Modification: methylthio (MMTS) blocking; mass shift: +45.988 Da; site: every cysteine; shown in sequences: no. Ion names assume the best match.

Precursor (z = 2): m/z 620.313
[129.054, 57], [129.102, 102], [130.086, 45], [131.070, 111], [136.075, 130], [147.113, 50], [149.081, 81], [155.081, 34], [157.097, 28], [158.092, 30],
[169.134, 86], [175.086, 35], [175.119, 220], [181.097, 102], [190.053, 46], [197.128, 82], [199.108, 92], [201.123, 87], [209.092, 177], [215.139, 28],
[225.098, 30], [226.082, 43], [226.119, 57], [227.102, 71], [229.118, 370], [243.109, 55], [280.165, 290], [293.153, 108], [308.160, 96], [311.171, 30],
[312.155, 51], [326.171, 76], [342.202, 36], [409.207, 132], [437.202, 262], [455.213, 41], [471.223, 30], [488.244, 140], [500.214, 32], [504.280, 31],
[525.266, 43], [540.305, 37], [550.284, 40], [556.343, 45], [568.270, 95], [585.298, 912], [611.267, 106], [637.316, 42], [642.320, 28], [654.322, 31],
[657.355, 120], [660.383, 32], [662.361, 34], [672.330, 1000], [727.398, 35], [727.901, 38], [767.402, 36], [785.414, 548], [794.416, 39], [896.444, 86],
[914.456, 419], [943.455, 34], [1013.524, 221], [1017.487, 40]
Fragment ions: 175.12 y1 +R, 488.24 y4 +PSE, 585.30 y5 +P, 293.15 y5²⁺, 672.33 y6 +S, 785.41 y7 +L, 914.46 y8 +E, 1013.52 y9 +V, 227.10 b2 +EP, 326.17 b3 +V, 455.21 b4 +E, 158.09 y1-NH3, 471.22 y4-NH3, 568.27 y5-NH3, 654.32 y6-H2O, 767.40 y7-H2O, 896.44 y8-H2O, 209.09 b2-H2O, 308.16 b3-H2O, 437.20 b4-H2O, 550.28 b5-H2O, 637.32 b6-H2O, 199.11 a2, 169.13 PV-CO internal, 197.13 PV internal, 201.12 LS internal, 229.12 VE internal, 342.20 VEL internal
Best candidate: EPVELSPPSER (prob. 99%)
Calculated monoisotopic mass: 1238.6143 Da | Share of listed intensity explained: 71% | Bonds covered: 7 of 10 | From protein: LysM domain-containing protein (AXG93_4448s1050, A0A176VD03) | Position in protein: 816-826 | Protein's organism: Marchantia polymorpha | Measured neutral mass: 1238.611 Da | Residues the ladder does not order: E1-P2, P8-E10

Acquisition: Taxonomy: Marchantia polymorpha. Digestion was done with trypsin. Measured on Orbitrap Exploris 480 (HCD).